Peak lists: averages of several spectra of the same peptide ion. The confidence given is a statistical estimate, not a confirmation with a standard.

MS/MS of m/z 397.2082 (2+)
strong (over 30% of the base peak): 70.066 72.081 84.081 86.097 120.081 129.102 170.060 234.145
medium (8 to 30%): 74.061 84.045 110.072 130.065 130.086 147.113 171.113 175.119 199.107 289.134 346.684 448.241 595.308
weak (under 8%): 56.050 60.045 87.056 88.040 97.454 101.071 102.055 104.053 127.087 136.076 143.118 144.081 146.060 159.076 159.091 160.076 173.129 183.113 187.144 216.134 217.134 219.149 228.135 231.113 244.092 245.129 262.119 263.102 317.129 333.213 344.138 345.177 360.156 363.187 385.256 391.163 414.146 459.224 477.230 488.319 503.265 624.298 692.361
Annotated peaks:
147.113  y1 +K
234.145  y2 +S
333.213  y3 +V
448.241  y4 +D
595.308  y5 +F
692.361  y6 +P
346.684  y6^2+
199.107  b2 +TP
129.102  y1-18
130.086  y1-17
216.134  y2-18
74.061  a1
171.113  a2
217.134  int(PF-28)
245.129  int(PF)
263.102  int(FD)
360.156  int(PFD)
459.224  int(PFDV)
60.045  immonium S
70.066  immonium P
72.081  immonium V
84.081  immonium K-17
88.040  immonium D
120.081  immonium F
Top hit: TPFDVSK
Probability: 99%
Chemical formula: C36H56N8O12
Cleavages seen: 6 of 6
Protein match: L-asparaginase 2 (ansB, P00805)
Protein positions: 223-229
Species: Escherichia coli
Stretches of unproven order: none

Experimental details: Sample from Escherichia coli. Fragment ions were generated by HCD.